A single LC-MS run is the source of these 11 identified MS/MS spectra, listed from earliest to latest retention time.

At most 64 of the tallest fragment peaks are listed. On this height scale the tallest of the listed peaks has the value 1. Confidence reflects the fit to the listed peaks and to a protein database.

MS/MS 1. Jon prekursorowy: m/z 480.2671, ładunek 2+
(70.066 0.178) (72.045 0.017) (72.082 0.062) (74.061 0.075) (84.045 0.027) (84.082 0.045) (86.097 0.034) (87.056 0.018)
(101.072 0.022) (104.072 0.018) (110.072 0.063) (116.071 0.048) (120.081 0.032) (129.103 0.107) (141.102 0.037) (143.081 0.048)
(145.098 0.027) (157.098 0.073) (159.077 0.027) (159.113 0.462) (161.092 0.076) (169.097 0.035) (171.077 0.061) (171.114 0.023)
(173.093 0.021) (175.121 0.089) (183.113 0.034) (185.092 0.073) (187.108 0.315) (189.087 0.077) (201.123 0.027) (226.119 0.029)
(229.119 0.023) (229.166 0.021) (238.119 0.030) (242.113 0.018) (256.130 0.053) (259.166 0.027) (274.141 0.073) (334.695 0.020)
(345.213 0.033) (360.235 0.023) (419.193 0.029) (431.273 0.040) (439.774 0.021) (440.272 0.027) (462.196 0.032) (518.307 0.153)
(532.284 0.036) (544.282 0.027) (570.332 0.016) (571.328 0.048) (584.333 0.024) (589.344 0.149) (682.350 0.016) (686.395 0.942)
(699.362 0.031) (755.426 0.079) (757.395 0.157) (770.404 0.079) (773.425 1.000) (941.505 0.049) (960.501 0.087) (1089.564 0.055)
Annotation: 175.121 [y_1], 360.235 [y_3], 431.273 [y_4], 518.307 [y_5], 589.344 [y_6], 686.395 [y_7], 773.425 [y_8], 187.108 [b_2], 274.141 [b_3], 571.328 [y_6-H2O], 334.695 [y_7-H2O²⁺], 755.426 [y_8-H2O], 169.097 [b_2-H2O], 256.130 [b_3-H2O], 159.113 [a_2], 157.098 [SP-CO internal], 159.077 [AS internal], 185.092 [SP internal], 70.066 [immonium P], 72.082 [immonium V], 84.082 [immonium K-NH3]
Top hit: SVSPASAGKR, very high, 99%

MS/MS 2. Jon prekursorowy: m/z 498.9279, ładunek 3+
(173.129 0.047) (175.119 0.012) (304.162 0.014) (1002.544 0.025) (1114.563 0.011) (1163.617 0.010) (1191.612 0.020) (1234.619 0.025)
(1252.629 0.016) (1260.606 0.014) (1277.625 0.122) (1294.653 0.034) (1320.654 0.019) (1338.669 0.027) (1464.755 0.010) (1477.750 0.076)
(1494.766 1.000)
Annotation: 175.119 [y_1], 304.162 [y_2], 1002.544 [y_7], 1294.653 [y_9], 1191.612 [b_9], 1320.654 [b_10], 1114.563 [y_8-NH3], 1277.625 [y_9-NH3], 173.129 [a_2], 1163.617 [a_9], 1494.766 [prec]
Top hit: SIYERKEREER, high, 90%

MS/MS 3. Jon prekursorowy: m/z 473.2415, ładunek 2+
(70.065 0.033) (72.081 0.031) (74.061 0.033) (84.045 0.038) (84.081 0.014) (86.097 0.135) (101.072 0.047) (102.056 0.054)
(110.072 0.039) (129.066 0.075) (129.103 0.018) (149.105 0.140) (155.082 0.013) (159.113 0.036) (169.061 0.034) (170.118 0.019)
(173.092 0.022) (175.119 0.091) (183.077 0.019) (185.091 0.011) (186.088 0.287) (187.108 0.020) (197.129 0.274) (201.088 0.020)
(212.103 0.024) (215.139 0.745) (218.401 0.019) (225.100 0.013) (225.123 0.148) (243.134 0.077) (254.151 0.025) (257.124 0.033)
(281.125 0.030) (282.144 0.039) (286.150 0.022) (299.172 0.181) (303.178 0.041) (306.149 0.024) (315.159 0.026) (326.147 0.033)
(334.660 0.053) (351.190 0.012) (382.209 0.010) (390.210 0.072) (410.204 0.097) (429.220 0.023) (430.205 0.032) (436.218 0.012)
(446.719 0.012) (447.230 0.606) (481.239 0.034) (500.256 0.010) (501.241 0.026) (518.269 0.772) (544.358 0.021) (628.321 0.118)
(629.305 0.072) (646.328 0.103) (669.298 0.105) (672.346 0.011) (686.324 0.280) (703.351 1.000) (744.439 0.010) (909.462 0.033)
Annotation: 175.119 [y_1], 303.178 [y_2], 390.210 [y_3], 447.230 [y_4], 518.269 [y_5], 646.328 [y_6], 703.351 [y_7], 243.134 [b_2], 286.150 [y_2-NH3], 429.220 [y_4-H2O], 430.205 [y_4-NH3], 500.256 [y_5-H2O], 501.241 [y_5-NH3], 628.321 [y_6-H2O], 629.305 [y_6-NH3], 686.324 [y_7-NH3], 225.123 [b_2-H2O], 282.144 [b_3-H2O], 410.204 [b_4-H2O], 481.239 [b_5-H2O], 102.056 [a_1], 215.139 [a_2], 129.066 [AG internal], 186.088 [GQ internal], 257.124 [GQA internal], 299.172 [IGQ internal], 84.045 [immonium E-H2O], 86.097 [immonium L/I], 101.072 [immonium Q]
Top hit: EIGQAGSQR, very high, 99%

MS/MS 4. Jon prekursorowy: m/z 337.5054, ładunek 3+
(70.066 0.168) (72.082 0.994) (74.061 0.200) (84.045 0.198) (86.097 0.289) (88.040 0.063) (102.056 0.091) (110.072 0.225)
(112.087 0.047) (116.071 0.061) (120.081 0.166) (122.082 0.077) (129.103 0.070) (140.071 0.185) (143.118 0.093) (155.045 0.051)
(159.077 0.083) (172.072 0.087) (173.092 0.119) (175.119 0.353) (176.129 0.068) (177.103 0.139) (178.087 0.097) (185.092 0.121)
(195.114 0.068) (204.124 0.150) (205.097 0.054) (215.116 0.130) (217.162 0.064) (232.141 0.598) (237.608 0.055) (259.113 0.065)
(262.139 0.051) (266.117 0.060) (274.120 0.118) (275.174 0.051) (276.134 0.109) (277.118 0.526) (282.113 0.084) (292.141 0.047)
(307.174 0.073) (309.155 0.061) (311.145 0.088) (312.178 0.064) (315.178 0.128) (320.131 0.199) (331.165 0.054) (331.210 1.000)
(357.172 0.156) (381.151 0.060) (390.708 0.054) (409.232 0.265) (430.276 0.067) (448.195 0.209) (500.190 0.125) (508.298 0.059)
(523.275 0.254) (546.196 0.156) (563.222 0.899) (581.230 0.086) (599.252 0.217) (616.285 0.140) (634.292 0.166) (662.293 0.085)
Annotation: 175.119 [y_1], 232.141 [y_2], 331.210 [y_3], 430.276 [y_4], 581.230 [b_5], 215.116 [y_2-NH3], 448.195 [b_4-H2O], 563.222 [b_5-H2O], 282.113 [b_5-H2O²⁺], 662.293 [b_6-H2O], 102.056 [a_1], 173.092 [a_2], 381.151 [HQD internal], 72.082 [immonium V], 84.045 [immonium E-H2O], 88.040 [immonium D], 110.072 [immonium H], 112.087 [immonium R-NH3]
Top hit: EAHQDVVGR, high, 95%

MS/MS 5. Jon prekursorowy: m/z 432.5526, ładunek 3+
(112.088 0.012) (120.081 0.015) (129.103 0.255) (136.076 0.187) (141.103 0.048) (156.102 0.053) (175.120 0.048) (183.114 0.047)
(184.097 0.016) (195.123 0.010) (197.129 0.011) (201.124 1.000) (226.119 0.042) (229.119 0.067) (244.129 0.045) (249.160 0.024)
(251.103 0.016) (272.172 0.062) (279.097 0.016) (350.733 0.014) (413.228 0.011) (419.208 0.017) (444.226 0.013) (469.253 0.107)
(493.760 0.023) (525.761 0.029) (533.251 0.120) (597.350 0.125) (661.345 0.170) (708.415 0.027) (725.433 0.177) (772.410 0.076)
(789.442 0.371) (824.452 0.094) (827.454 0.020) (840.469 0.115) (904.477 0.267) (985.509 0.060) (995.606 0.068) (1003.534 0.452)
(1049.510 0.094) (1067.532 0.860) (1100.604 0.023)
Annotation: 175.120 [y_1], 272.172 [y_2], 419.208 [y_3], 533.251 [y_4], 661.345 [y_5], 789.442 [y_6], 1067.532 [y_8], 229.119 [b_2], 469.253 [y_4-CH4SO], 597.350 [y_5-CH4SO], 772.410 [y_6-NH3], 840.469 [y_7-CH4SO], 444.226 [y_7-NH3²⁺], 1003.534 [y_8-CH4SO], 525.761 [y_8-NH3²⁺], 201.124 [a_2], 244.129 [DK internal], 251.103 [YD-CO internal], 279.097 [YD internal], 112.088 [immonium R-NH3], 136.076 [immonium Y]
Top hit: DIYDKKNM[+15.9949]PR, very high, 99%

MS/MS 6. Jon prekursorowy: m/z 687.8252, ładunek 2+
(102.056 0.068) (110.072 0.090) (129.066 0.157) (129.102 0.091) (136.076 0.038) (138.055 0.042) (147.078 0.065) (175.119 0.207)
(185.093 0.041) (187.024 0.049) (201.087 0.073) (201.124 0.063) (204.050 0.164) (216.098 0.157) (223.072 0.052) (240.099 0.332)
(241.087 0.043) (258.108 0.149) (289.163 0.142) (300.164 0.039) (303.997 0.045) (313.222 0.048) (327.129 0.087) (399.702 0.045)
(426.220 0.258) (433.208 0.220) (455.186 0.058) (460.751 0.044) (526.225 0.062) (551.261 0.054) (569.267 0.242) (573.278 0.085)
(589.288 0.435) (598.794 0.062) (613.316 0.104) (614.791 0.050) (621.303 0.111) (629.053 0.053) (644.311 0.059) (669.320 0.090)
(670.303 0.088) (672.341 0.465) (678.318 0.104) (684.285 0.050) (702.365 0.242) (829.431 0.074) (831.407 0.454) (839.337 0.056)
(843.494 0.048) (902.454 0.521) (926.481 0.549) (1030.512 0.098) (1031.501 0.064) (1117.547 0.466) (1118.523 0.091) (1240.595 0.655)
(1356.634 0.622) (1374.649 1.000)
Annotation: 175.119 [y_1], 289.163 [y_2], 426.220 [y_3], 589.288 [y_4], 702.365 [y_5], 831.407 [y_6], 902.454 [y_7], 1030.512 [y_8], 1117.547 [y_9], 258.108 [b_2], 614.791 [y_10-NH3²⁺], 240.099 [b_2-H2O], 241.087 [b_2-NH3], 327.129 [b_3-H2O], 455.186 [b_4-H2O], 526.225 [b_5-H2O], 102.056 [a_1], 1374.649 [prec], 110.072 [immonium H], 136.076 [immonium Y]
Top hit: EQSQAEIYHNR, very high, 99%

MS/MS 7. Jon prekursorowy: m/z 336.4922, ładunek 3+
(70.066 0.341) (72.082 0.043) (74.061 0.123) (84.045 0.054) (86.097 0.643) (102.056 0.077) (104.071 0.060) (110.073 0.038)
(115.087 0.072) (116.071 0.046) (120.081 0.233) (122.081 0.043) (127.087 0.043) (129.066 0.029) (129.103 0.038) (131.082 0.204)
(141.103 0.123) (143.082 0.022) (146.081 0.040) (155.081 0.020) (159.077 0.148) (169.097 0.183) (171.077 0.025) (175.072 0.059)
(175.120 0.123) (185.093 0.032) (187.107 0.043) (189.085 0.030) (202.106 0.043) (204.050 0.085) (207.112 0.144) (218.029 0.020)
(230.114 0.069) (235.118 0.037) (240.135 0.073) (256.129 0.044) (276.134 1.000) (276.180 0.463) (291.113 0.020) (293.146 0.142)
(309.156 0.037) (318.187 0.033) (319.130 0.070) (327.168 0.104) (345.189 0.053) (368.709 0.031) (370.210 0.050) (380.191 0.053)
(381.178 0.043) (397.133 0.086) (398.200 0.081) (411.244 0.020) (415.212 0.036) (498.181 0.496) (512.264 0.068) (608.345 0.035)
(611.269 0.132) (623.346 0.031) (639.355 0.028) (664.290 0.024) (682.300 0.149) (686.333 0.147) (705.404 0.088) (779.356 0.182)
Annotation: 74.061 [y_1²⁺], 415.212 [y_3], 512.264 [y_4], 686.333 [y_6], 175.072 [b_2], 129.103 [y_1-H2O], 70.066 [immonium P], 110.073 [immonium H], 120.081 [immonium F]
Top hit: SSFSSPHMK, high, 90%

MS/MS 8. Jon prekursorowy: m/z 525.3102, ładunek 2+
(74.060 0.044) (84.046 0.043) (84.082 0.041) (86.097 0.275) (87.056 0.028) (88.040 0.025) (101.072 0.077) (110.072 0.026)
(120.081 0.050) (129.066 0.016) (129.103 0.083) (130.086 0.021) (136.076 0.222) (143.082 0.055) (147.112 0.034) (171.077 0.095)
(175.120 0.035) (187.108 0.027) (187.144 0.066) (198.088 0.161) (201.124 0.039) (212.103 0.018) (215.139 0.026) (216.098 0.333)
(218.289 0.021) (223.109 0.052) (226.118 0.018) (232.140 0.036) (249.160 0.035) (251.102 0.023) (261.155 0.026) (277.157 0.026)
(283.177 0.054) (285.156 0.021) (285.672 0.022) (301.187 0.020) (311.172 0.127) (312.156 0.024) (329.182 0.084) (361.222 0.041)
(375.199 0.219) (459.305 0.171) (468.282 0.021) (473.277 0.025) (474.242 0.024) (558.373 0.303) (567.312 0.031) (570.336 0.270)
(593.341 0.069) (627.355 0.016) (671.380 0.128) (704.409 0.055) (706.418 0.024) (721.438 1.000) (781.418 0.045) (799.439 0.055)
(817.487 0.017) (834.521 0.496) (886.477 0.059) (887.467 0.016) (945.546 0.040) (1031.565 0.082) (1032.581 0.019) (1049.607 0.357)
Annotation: 147.112 [y_1], 459.305 [y_4], 558.373 [y_5], 721.438 [y_6], 361.222 [y_6²⁺], 834.521 [y_7], 216.098 [b_2], 329.182 [b_3], 129.103 [y_1-H2O], 130.086 [y_1-NH3], 704.409 [y_6-NH3], 817.487 [y_7-NH3], 198.088 [b_2-H2O], 311.172 [b_3-H2O], 312.156 [b_3-NH3], 886.477 [b_8-NH3], 87.056 [a_1], 301.187 [a_3], 1049.607 [prec], 187.144 [TI-CO internal], 215.139 [TI internal], 249.160 [IY-CO internal], 277.157 [IY internal], 74.060 [immonium T], 84.082 [immonium K-NH3], 86.097 [immonium L/I], 136.076 [immonium Y]
Top hit: NTIYVGRVK, very high, 99%

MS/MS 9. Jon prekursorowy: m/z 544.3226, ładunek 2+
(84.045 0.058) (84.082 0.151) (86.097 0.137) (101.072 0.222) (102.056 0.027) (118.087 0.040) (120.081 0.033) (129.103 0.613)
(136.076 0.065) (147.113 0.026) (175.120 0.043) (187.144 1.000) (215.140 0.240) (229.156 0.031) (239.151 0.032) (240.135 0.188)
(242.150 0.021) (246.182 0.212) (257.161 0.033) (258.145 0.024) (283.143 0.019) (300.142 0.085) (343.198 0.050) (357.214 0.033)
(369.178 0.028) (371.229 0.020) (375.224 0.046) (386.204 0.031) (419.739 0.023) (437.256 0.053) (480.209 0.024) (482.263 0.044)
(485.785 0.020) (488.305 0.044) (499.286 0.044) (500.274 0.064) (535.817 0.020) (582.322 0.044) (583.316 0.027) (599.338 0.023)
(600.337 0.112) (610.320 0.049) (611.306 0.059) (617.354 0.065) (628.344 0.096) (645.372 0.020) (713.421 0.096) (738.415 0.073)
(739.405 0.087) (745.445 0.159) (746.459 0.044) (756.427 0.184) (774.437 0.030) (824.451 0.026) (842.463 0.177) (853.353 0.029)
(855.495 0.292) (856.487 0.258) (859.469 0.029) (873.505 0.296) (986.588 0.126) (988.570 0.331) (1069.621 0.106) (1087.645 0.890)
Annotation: 118.087 [y_1], 246.182 [y_2], 375.224 [y_3], 488.305 [y_4], 617.354 [y_5], 745.445 [y_6], 873.505 [y_7], 437.256 [y_7²⁺], 986.588 [y_8], 215.140 [b_2], 343.198 [b_3], 600.337 [b_5], 713.421 [b_6], 357.214 [b_6²⁺], 842.463 [b_7], 485.785 [b_8²⁺], 229.156 [y_2-NH3], 599.338 [y_5-H2O], 855.495 [y_7-H2O], 856.487 [y_7-NH3], 582.322 [b_5-H2O], 583.316 [b_5-NH3], 824.451 [b_7-H2O], 187.144 [a_2], 240.135 [KE-H2O internal], 242.150 [LQ internal], 257.161 [QK internal], 258.145 [KE internal], 371.229 [KEI internal], 386.204 [QKE internal], 499.286 [LQKE internal], 500.274 [KEIE internal], 84.045 [immonium E-H2O], 84.082 [immonium K-NH3], 86.097 [immonium L/I], 101.072 [immonium Q], 102.056 [immonium E]
Top hit: TLQKEIEKV, very high, 99%

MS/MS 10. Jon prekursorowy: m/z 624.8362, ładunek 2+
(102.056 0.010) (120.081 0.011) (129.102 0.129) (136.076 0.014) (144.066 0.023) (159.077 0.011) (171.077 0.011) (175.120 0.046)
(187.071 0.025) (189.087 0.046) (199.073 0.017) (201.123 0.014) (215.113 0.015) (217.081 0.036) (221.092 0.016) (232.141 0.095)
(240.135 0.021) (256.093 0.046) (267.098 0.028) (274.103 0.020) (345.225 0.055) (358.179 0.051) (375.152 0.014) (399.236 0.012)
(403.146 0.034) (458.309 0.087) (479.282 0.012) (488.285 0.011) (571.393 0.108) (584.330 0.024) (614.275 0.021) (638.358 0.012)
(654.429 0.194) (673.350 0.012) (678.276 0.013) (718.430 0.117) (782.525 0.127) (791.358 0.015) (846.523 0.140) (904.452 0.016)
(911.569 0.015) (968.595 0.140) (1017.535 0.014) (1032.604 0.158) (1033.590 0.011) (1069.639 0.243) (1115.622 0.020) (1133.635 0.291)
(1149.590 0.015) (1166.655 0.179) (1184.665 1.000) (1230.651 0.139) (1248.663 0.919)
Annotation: 175.120 [y_1], 232.141 [y_2], 345.225 [y_3], 458.309 [y_4], 571.393 [y_5], 718.430 [y_6], 846.523 [y_7], 488.285 [y_8²⁺], 1133.635 [y_10], 217.081 [b_2], 274.103 [b_3], 403.146 [b_4], 678.276 [b_6], 791.358 [b_7], 904.452 [b_8], 1017.535 [b_9], 215.113 [y_2-NH3], 654.429 [y_6-CH4SO], 782.525 [y_7-CH4SO], 911.569 [y_8-CH4SO], 479.282 [y_8-H2O²⁺], 968.595 [y_9-CH4SO], 1069.639 [y_10-CH4SO], 1115.622 [y_10-H2O], 199.073 [b_2-H2O], 256.093 [b_3-H2O], 614.275 [b_6-CH4SO], 189.087 [a_2], 375.152 [a_4], 1248.663 [prec], 102.056 [immonium E]
Top hit: DTGEKM[+15.9949]ILIGR, very high, 99%

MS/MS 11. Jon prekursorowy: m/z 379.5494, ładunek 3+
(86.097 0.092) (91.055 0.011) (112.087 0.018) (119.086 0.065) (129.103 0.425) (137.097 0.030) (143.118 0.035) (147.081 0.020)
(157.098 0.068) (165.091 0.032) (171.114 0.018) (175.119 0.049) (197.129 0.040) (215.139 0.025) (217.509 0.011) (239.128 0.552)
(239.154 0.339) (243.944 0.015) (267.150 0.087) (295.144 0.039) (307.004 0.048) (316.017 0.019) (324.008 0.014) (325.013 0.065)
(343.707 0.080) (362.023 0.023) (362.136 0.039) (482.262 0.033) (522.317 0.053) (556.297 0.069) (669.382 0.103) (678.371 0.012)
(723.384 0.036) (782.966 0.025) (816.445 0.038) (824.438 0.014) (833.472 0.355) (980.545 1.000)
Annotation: 175.119 [y_1], 343.707 [y_5²⁺], 833.472 [y_6], 980.545 [y_7], 157.098 [b_2], 678.371 [b_6], 556.297 [y_4-NH3], 669.382 [y_5-NH3], 482.262 [y_7-NH3²⁺], 816.445 [b_7-H2O], 129.103 [a_2], 267.150 [FF-CO internal], 295.144 [FF internal], 86.097 [immonium L/I], 112.087 [immonium R-NH3]
Top hit: GVFFINRQR, very high, 99%

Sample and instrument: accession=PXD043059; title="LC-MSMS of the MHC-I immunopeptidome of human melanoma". The biological material was derived from Homo sapiens. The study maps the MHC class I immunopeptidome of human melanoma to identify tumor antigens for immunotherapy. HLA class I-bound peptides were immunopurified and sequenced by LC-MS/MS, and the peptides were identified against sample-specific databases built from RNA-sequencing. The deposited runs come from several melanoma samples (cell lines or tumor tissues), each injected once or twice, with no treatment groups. Conditions of this sample: extract: MHC class I immunoprecipitated peptides. There was no protease digestion in this experiment. The measurements were made on orbitrap.